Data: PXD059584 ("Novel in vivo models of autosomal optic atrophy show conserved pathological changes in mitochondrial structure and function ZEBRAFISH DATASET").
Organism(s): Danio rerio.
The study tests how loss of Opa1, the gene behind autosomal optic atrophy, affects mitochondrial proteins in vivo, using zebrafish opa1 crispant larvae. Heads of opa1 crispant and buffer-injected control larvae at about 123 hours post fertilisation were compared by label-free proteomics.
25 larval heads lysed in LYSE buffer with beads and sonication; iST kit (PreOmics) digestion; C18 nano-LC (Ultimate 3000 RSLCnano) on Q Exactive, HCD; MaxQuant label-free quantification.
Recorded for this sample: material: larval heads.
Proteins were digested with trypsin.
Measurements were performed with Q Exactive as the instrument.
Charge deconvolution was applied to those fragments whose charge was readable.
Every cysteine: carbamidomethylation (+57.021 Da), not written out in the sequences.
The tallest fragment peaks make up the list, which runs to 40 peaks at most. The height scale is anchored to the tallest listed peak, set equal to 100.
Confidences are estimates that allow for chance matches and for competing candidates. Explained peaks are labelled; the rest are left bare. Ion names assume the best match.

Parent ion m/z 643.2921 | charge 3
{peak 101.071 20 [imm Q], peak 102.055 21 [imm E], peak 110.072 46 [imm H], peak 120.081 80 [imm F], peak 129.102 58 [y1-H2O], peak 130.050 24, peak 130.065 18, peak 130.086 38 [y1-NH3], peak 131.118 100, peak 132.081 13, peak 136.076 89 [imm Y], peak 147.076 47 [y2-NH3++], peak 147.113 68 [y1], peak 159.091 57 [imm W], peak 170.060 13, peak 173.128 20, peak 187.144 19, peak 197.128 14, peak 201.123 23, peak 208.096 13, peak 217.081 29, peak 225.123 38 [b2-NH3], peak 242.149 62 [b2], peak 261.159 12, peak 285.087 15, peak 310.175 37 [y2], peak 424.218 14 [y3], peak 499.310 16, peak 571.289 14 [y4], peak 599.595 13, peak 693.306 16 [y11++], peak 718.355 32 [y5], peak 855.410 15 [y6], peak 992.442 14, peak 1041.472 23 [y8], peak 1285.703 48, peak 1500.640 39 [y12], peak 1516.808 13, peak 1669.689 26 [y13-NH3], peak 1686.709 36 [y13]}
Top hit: LQWDENTGEHFFNYK (secure)
Modified residues: none | Calculated monoisotopic mass: 1926.8537 Da | Precursor mass error: +0.4 ppm | Explained intensity: 68% | Cleavages seen: 10 of 14 | Organism: Danio rerio | Observed mass: 1926.854 Da